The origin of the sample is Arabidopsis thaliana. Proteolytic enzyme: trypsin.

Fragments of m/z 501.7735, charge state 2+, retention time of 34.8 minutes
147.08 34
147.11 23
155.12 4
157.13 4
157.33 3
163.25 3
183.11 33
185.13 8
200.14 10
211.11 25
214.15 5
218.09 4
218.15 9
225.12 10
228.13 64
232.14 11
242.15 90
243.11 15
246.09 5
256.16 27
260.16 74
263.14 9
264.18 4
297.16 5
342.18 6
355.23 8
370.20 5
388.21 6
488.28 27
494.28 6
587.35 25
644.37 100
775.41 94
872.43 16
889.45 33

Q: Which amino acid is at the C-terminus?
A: That is lysine (K).

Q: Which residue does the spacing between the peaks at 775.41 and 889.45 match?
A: The residue mass of asparagine (N) is 114.04, which matches the gap of 114.04.

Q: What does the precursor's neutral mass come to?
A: Result 1001.532 Da; calc: (m/z − 1.00728) × 2.

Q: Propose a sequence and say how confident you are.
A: {"LNMGVNQVK": "confident"}

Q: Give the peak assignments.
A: {"y6": 644.37, "y7": 775.41, "b2": 228.13, "y8": 889.45, "y4": 488.28, "y5": 587.35, "b2-NH3": 211.11, "y1": 147.11, "y8-NH3": 872.43, "a2": 200.14, "y7²⁺": 388.21, "internal NM": 246.09, "internal NM-CO": 218.09}